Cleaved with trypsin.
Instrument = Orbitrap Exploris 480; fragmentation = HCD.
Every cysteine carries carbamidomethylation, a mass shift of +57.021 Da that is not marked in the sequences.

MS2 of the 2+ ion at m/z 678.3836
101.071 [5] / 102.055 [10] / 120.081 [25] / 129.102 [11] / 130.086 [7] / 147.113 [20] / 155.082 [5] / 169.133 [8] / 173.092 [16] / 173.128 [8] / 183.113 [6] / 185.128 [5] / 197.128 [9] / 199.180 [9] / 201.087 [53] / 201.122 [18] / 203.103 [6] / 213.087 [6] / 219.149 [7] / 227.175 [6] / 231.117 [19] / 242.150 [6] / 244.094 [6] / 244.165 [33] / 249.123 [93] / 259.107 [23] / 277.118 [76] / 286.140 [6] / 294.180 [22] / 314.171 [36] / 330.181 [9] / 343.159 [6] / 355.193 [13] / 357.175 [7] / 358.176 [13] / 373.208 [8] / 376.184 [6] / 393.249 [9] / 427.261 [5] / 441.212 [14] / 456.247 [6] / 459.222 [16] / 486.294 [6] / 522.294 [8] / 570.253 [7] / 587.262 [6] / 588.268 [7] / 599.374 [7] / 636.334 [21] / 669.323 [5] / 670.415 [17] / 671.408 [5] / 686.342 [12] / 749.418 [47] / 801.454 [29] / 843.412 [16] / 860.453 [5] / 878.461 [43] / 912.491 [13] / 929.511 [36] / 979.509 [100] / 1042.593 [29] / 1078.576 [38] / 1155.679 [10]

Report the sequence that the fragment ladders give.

The uncharged mass of the precursor at m/z 678.3836 (2+) is 1354.753 Da.

y ions: C-terminus first, starting mass water plus a proton (19.018):
y1 147.113: +128.095 = K
y2 244.165: +97.052 = P
y3 373.208: +129.043 = E
y4 486.294: +113.086 = L/I
y5 599.374: +113.080 = L/I
y6 670.415: +71.041 = A
y7 801.454: +131.039 = M
y8 929.511: +128.057 = Q
y9 1042.593: +113.082 = L/I
y10 1155.679: +113.086 = L/I
Mass difference, last y ion to MH+: 200.08 = possibly A + E (order not shown)

Beginning at a proton (1.007), read the b ions from the N-terminus:
b2 201.087: +200.080 = possibly A + E (order not shown)
b3 314.171: +113.084 = L/I

Combined: (200.080 Da)LLQMALLEPK. These steps give only the mass of each gap. Each L may be isoleucine.

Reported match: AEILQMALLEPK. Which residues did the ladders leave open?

200.080 Da is AE, whose residues add up to 200.080.
The peptide's calculated mass is 1354.753 Da.

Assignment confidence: 99%
Ions assigned:
m/z 147.113: y1
m/z 244.165: y2
m/z 373.208: y3
m/z 486.294: y4
m/z 599.374: y5
m/z 670.415: y6
m/z 801.454: y7
m/z 929.511: y8
m/z 1042.593: y9
m/z 1155.679: y10
m/z 201.087: b2
m/z 314.171: b3
m/z 129.102: y1-H2O
m/z 130.086: y1-NH3
m/z 355.193: y3-H2O
m/z 912.491: y8-NH3
m/z 669.323: b6-NH3
m/z 173.092: a2
m/z 101.071: immonium Q
m/z 102.055: immonium E
Likely co-fragmented peptide: EFVTELNEVFK, charge 2, m/z 677.85; its peaks: b2 277.118, y2 294.180, b3 376.184, y3 393.249, y4 522.294, y5 636.334, y6 749.418, y7 878.461, y8 979.509, y9 1078.576